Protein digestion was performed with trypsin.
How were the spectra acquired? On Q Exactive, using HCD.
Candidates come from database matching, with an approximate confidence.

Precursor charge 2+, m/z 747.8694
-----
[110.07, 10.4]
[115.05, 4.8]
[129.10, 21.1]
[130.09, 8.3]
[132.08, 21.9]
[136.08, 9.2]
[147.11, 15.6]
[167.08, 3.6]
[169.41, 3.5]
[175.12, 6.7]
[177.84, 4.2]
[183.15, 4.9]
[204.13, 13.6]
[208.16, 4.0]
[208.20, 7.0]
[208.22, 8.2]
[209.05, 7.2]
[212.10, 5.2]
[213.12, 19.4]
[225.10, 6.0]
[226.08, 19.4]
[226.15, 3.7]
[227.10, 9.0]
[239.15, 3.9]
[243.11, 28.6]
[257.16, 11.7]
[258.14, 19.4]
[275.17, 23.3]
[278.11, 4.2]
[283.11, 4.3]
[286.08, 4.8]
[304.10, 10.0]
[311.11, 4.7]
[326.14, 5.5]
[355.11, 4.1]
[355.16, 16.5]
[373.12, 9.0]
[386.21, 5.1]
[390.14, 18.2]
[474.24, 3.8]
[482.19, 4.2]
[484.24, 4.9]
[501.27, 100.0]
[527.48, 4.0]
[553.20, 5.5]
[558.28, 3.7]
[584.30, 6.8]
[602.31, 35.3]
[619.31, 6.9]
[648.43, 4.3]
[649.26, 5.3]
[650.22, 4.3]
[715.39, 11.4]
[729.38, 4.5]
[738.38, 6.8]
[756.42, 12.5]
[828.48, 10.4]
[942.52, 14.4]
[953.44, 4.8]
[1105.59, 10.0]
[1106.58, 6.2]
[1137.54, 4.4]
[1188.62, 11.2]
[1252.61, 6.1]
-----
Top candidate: NQM[Oxidation]YNLLTPEQK (very strong)
Modified residues: oxidation on M3 | Molecular formula: C64H103N17O22S | Theoretical neutral mass: 1493.7184 Da | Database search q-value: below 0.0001 | Precursor neutral mass: 1493.724 Da | Stretches of unproven order: N1-Q2, P9-E10
Identified fragments:
m/z 129.10: y1-H2O
m/z 130.09: y1-NH3
m/z 136.08: Imm-Y
m/z 147.11: y1
m/z 225.10: b2-H2O
m/z 226.08: b2-NH3
m/z 227.10: int(PE)
m/z 243.11: b2
m/z 257.16: y2-H2O
m/z 258.14: y2-NH3
m/z 275.17: y2
m/z 278.11: int(YN)
m/z 283.11: int(M[Oxidation]Y-CO)
m/z 311.11: int(M[Oxidation]Y)
m/z 326.14: b3-CH4SO
m/z 355.16: int(PEQ)
m/z 373.12: b3-NH3
m/z 386.21: y3-H2O
m/z 390.14: b3
m/z 484.24: y4-NH3
m/z 501.27: y4
m/z 553.20: b4
m/z 584.30: y5-H2O
m/z 602.31: y5
m/z 650.22: b5-NH3
m/z 715.39: y6
m/z 828.48: y7
m/z 942.52: y8
m/z 1105.59: y9
m/z 1188.62: y10-CH4SO
m/z 1252.61: y10